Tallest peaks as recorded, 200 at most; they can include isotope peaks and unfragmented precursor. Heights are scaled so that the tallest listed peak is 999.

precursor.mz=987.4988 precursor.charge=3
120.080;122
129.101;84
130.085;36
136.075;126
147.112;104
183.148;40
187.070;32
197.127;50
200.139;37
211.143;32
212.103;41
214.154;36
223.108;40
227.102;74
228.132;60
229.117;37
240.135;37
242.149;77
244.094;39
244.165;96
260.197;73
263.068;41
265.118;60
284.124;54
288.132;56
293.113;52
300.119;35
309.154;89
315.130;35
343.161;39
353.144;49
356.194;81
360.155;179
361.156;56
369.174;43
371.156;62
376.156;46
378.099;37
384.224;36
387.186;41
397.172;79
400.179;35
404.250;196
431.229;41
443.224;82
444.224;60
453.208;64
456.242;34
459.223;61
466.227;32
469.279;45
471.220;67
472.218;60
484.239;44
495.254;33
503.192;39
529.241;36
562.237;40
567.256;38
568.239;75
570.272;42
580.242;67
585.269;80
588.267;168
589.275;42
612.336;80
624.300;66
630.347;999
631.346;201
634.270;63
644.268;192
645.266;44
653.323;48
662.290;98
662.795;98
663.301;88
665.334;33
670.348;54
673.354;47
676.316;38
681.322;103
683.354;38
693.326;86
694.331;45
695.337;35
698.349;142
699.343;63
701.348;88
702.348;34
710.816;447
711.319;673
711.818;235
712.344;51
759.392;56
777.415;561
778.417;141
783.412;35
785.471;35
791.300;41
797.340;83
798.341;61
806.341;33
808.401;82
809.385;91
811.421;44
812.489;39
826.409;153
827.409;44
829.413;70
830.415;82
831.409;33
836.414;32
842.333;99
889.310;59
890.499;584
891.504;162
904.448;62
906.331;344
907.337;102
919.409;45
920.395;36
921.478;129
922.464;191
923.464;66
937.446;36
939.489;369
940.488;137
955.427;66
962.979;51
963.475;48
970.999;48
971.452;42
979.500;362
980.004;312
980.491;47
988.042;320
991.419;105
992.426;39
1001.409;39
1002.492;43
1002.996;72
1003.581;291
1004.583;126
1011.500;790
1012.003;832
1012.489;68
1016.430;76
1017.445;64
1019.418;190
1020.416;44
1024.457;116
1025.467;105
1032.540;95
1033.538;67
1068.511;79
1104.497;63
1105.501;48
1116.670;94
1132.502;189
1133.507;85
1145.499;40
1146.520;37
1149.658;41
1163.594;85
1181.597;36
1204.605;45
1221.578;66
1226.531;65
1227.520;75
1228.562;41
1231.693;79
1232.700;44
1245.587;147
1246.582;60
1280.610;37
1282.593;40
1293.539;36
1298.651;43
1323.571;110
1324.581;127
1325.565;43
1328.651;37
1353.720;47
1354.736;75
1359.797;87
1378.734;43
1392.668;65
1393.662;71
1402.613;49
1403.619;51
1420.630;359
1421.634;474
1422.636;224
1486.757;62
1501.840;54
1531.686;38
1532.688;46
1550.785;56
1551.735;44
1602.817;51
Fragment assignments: 120.080 [F immonium], 129.101 [y1-18], 130.085 [y1-17], 136.075 [Y immonium], 147.112 [y1], 183.148 [int(LP-28)], 187.070 [int(GE)], 200.139 [int(NI-28)], 211.143 [int(LP)], 212.103 [int(PN)], 214.154 [int(IQ-28)], 227.102 [int(PE)], 228.132 [int(NI)], 229.117 [int(DL)], 242.149 [int(IQ)], 244.094 [int(GGE)], 260.197 [y2], 263.068 [int(DM[Oxidation])], 284.124 [int(PEG)], 309.154 [int(PPN)], 315.130 [b4], 343.161 [int(GEGV)], 356.194 [int(NIQ)], 371.156 [int(PEGS)], 376.156 [int(M[Oxidation]DL)], 378.099 [int(DM[Oxidation]D)], 384.224 [int(GVNI)], 387.186 [int(EGSL)], 404.250 [y4], 443.224 [a6], 453.208 [b6-18], 469.279 [int(NIQL)], 471.220 [b6], 472.218 [int(PPNY)], 484.239 [int(PEGSL)], 529.241 [int(PPNYG)], 567.256 [b7-18], 568.239 [b7-17], 585.269 [b7], 612.336 [y6-18], 630.347 [y6], 631.346 [y6 isotope], 644.268 [int(PPNYGD)], 645.266 [int(PPNYGD) isotope], 681.322 [b8-17], 698.349 [b8], 777.415 [y7], 778.417 [y7 isotope], 808.401 [b9-18], 809.385 [b9-17], 826.409 [b9], 827.409 [b9 isotope], 890.499 [y8], 891.504 [y8 isotope], 921.478 [b10-18], 922.464 [b10-17], 923.464 [b10-17 isotope], 939.489 [b10], 940.488 [b10 isotope], 962.979 [y17^2+], 963.475 [y17^2+ isotope], 979.500 [y18-64^2+], 980.004 [y18-64^2+ isotope], 1002.492 [y18-18^2+], 1002.996 [y18-17^2+], 1003.581 [y9], 1004.583 [y9 isotope], 1011.500 [y18^2+], 1012.003 [y18^2+ isotope], 1116.670 [y10], 1231.693 [y11], 1232.700 [y11 isotope], 1378.734 [y12], 1393.662 [b14-17], 1550.785 [y14]
Top hit: AGGEGVNIQLPPNYGDM[Oxidation]DLILFPEGSLK
Chance of being right: 0.99
PTMs: oxidation on M17
Theoretical neutral mass: 2959.4637 Da
Precursor error: +3.7 ppm
Matched intensity: 50%
Cleavages seen: 18 of 27
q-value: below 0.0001
Further peaks fit a co-eluting peptide: EYFGTLPFDVELQPPSDGGIYNDEEK (3+, m/z 987.12): 293.113 [b2], 634.270 [y5], 1024.457 [y9], 1323.571 [y12], 1420.630 [y13]

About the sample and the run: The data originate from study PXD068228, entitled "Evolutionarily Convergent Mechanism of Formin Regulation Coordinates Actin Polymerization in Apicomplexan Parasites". Organism of origin: Toxoplasma gondii ME49. Sample details: strain: ME49; extract: in-gel tryptic digest. Protease used: trypsin. Which instrument? Orbitrap Eclipse.